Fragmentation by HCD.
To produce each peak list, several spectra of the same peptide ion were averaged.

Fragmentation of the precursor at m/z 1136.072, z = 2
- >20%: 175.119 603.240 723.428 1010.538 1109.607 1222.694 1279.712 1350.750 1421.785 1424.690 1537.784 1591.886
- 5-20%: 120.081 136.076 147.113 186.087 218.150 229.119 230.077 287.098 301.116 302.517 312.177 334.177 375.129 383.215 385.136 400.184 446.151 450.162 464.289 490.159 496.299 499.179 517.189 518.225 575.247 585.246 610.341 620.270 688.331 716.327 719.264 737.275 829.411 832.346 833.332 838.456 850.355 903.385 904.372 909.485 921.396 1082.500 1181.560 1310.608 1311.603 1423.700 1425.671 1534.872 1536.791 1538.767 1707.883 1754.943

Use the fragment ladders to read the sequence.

The 2+ precursor ion, m/z 1136.072, has neutral mass 2270.129 Da.

Take water plus a proton (19.018) as the start and read the y series from the C-terminus:
y1 175.119: +156.101 = R
y2 312.177: +137.058 = H
y3 383.215: +71.038 = A
y4 496.299: +113.084 = L/I
y5 610.341: +114.042 = N
y6 723.428: +113.087 = L/I
y7 838.456: +115.028 = D
y8 909.485: +71.029 = A
y9 1010.538: +101.053 = T
y10 1109.607: +99.069 = V
y11 1222.694: +113.087 = L/I
y12 1279.712: +57.018 = G
y13 1350.750: +71.038 = A
y14 1421.785: +71.035 = A
y15 1534.872: +113.087 = L/I
y16 1591.886: +57.014 = G
y17 1754.943: +163.057 = Y
From the final y ion to the full peptide (MH+): 516.19 = a gap of unknown composition

b ladder from the N-terminus, baseline proton = 1.007:
b2 186.087: +185.080 = a gap that fits A + N, or G + Q (order open)
b3 301.116: +115.029 = D
b5 517.189: +216.073 = a gap that fits D + T, or E + S (order open)
b7 737.275: +220.086 = a gap that fits G + Y (order open)
b8 850.355: +113.080 = L/I
b9 921.396: +71.041 = A

So far the sequence reads <gap 185.080>D<gap 216.073>YGLAAGLVTADLNLAHR, with masses in place of the unread parts. Leu and Ile weigh the same, so both are written L.

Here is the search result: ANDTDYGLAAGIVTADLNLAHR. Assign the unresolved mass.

185.080: AN, 185.080 by calculation
216.073: TD, 216.075 by calculation
The whole peptide comes to 2270.129 Da, against 2270.129 measured.

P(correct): 99%
Assignments:
136.08,immonium Y
175.12,y1
186.09,b2
229.12,DL internal
230.08,ND internal
301.12,b3
312.18,y2
334.18,YGL internal
383.22,y3
385.14,b4-NH3
446.15,NDTD internal
496.30,y4
499.18,b5-H2O
517.19,b5
610.34,y5
719.26,b7-H2O
723.43,y6
737.28,b7
832.35,b8-H2O
833.33,b8-NH3
838.46,y7
850.36,b8
903.39,b9-H2O
904.37,b9-NH3
909.49,y8
921.40,b9
1010.54,y9
1109.61,y10
1222.69,y11
1279.71,y12
1350.75,y13
1421.79,y14
1534.87,y15
1591.89,y16
1754.94,y17